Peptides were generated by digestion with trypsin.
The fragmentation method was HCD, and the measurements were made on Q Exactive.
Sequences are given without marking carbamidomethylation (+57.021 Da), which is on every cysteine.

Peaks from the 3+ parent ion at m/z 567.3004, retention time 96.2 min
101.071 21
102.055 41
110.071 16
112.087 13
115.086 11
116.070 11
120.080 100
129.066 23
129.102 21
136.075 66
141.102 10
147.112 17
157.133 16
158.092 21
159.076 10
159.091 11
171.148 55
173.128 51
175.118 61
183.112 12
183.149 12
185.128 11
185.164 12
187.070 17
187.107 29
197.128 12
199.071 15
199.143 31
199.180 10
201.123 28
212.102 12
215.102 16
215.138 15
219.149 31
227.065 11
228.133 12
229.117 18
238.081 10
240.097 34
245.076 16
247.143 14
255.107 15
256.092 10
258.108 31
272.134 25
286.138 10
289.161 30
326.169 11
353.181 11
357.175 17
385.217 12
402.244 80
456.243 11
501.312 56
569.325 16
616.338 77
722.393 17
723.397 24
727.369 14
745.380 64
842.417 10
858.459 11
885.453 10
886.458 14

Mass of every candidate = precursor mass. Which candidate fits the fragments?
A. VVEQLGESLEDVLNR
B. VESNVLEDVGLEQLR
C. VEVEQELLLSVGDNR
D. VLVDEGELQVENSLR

(A)

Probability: 0.99
Assignments:
m/z 101.071: Imm-Q
m/z 102.055: Imm-E
m/z 112.087: Imm-R-NH3
m/z 158.092: y1-NH3
m/z 171.148: a2
m/z 175.118: y1
m/z 199.143: b2
m/z 272.134: y2-NH3
m/z 289.161: y2
m/z 357.175: internal VEQ
m/z 385.217: y3-NH3
m/z 402.244: y3
m/z 456.243: b4
m/z 501.312: y4
m/z 569.325: b5
m/z 616.338: y5
m/z 727.369: y6-H2O
m/z 745.380: y6
m/z 842.417: b8
m/z 858.459: y7